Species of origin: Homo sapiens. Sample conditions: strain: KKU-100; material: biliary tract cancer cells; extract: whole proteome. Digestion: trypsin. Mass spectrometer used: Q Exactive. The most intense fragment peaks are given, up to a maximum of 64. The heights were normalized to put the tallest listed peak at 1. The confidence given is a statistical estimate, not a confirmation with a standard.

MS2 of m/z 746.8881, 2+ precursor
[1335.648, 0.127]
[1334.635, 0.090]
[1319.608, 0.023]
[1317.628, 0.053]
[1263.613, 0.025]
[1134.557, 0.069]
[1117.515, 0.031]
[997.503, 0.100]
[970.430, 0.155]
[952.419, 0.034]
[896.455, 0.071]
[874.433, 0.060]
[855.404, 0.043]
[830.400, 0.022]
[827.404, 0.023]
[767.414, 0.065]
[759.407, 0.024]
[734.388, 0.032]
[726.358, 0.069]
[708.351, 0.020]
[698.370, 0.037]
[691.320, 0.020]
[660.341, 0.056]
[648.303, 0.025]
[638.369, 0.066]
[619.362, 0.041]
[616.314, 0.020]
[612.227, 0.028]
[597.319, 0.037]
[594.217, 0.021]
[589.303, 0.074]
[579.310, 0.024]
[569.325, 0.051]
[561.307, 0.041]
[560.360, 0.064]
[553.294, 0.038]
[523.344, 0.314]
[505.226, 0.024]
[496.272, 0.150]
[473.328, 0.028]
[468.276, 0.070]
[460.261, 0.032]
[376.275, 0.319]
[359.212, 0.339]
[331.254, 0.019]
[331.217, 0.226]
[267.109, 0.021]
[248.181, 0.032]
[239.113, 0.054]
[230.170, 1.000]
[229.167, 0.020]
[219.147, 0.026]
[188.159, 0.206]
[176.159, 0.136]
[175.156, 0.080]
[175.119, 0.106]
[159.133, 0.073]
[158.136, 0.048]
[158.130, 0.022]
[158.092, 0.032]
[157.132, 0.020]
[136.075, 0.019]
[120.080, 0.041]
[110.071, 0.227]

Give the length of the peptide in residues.
Length: 8 residues.

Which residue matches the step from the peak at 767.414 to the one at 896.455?
Difference 129.041, in line with glutamate (E) (residue mass 129.043).

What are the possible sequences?
(tmt)-EHTEEDFK(tmt) 99%

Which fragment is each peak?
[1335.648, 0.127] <none>
[1334.635, 0.090] <none>
[1319.608, 0.023] <none>
[1317.628, 0.053] <none>
[1263.613, 0.025] <none>
[1134.557, 0.069] <y7>
[1117.515, 0.031] <none>
[997.503, 0.100] <y6>
[970.430, 0.155] <b6>
[952.419, 0.034] <b6-H2O>
[896.455, 0.071] <y5>
[874.433, 0.060] <none>
[855.404, 0.043] <b5>
[830.400, 0.022] <none>
[827.404, 0.023] <a5>
[767.414, 0.065] <y4>
[759.407, 0.024] <none>
[734.388, 0.032] <none>
[726.358, 0.069] <b4>
[708.351, 0.020] <b4-H2O>
[698.370, 0.037] <a4>
[691.320, 0.020] <none>
[660.341, 0.056] <none>
[648.303, 0.025] <none>
[638.369, 0.066] <y3>
[619.362, 0.041] <none>
[616.314, 0.020] <none>
[612.227, 0.028] <none>
[597.319, 0.037] <b3>
[594.217, 0.021] <none>
[589.303, 0.074] <none>
[579.310, 0.024] <b3-H2O>
[569.325, 0.051] <a3>
[561.307, 0.041] <none>
[560.360, 0.064] <none>
[553.294, 0.038] <none>
[523.344, 0.314] <y2>
[505.226, 0.024] <none>
[496.272, 0.150] <b2>
[473.328, 0.028] <none>
[468.276, 0.070] <a2>
[460.261, 0.032] <none>
[376.275, 0.319] <y1>
[359.212, 0.339] <b1>
[331.254, 0.019] <none>
[331.217, 0.226] <a1>
[267.109, 0.021] <none>
[248.181, 0.032] <none>
[239.113, 0.054] <internal-HT>
[230.170, 1.000] <intact tag>
[229.167, 0.020] <none>
[219.147, 0.026] <none>
[188.159, 0.206] <none>
[176.159, 0.136] <none>
[175.156, 0.080] <none>
[175.119, 0.106] <none>
[159.133, 0.073] <none>
[158.136, 0.048] <none>
[158.130, 0.022] <none>
[158.092, 0.032] <none>
[157.132, 0.020] <none>
[136.075, 0.019] <none>
[120.080, 0.041] <Imm-F>
[110.071, 0.227] <Imm-H>

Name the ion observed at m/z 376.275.
The peak at m/z 376.275 is y1: the last residue (K), charge 1+.

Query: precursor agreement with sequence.
Calculated m/z 746.8878 implies an error of +0.4 ppm.